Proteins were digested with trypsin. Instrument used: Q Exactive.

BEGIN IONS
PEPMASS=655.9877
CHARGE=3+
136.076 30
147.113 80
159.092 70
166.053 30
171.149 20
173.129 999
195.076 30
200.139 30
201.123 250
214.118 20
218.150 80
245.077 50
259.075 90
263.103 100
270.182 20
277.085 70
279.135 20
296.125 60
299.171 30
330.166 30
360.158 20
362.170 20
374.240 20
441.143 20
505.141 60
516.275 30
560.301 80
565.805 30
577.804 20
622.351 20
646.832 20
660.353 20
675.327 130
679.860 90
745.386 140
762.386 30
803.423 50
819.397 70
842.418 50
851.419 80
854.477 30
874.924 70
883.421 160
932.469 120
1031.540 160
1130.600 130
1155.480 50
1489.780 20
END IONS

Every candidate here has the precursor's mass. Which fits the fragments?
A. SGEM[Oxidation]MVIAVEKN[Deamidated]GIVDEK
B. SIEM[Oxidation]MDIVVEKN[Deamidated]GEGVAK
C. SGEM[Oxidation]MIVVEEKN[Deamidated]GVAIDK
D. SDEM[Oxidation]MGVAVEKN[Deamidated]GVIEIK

B - SIEM[Oxidation]MDIVVEKN[Deamidated]GEGVAK. b and y ions with a match: 2 for A, 19 for B, 1 for C and 1 for D.

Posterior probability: 90%
Alternative assignments: SIEMM[Oxidation]DIVVEKN[Deamidated]GEGVAK, 5%
What each peak is under the best match: 147.113: y1 | 173.129: a2 | 200.139: y2-H2O | 201.123: b2 | 218.150: y2 | 259.075: int EM[Oxidation]-H2O | 277.085: int EM[Oxidation] | 330.166: b3 | 360.158: int MDI | 374.240: y4 | 516.275: y10++ | 560.301: y6 | 565.805: y11++ | 622.351: y12++ | 675.327: y7 | 679.860: y13++ | 745.386: y14++ | 803.423: y8 | 851.419: y16-CH4SO++ | 874.924: b16++ | 883.421: y16++ | 932.469: y9 | 1031.540: y10 | 1130.600: y11 | 1489.780: y14